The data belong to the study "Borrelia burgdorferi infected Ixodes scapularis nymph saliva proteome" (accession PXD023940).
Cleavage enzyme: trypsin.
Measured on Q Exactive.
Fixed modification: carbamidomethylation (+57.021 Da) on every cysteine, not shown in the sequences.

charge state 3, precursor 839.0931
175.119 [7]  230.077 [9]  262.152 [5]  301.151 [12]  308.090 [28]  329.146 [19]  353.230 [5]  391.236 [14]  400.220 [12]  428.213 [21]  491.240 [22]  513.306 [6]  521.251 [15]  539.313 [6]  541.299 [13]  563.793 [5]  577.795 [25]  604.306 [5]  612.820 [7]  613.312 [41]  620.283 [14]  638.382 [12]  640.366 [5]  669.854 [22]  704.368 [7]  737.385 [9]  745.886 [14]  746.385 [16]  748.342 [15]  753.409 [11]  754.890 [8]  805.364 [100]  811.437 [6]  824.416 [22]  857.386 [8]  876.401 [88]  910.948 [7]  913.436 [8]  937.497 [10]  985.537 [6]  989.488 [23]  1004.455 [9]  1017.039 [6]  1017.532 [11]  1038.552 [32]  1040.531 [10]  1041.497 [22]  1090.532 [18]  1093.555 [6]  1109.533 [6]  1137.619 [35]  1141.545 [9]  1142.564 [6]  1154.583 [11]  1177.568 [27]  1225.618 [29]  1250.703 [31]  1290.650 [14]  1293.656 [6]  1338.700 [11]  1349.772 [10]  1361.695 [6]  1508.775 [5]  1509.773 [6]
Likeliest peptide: RPVWVN[+0.9840]CQLALSTLAGQEGCVR
Est. probability: 0.99
Modifications: deamidation on N6
Molecular formula: C107H175N33O33S2
Theoretical neutral mass: 2514.2471 Da
Precursor error: +4.1 ppm
Intensity explained: 58%
Cleavages seen: 17 of 21
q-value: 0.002
Stretches of unproven order: R1-V3, G19-V21
Peaks accounted for: y7 = 805.364 | y8 = 876.401 | b10^2 = 613.312 | b10 = 1225.618 | y11 = 1177.568 | b9^2 = 577.795 | y9 = 989.488 | b8 = 1041.497 | y4 = 491.240 | b11^2 = 669.854 | y10 = 1090.532 | y6 = 748.342 | b8^2 = 521.251 | y5 = 620.283 | y12 = 1290.650 | b5 = 638.382 | b6 = 753.409 | b11 = 1338.700 | b9 = 1154.583 | b7 = 913.436 | b13-H2O^2 = 754.890 | b12-H2O^2 = 704.368 | y1 = 175.119 | y13 = 1361.695 | b13-H2O+i = 1509.773 | b14-H2O^2 = 811.437 | b4 = 539.313 | b13-H2O = 1508.775 | b10-H2O^2 = 604.306 | b3 = 353.230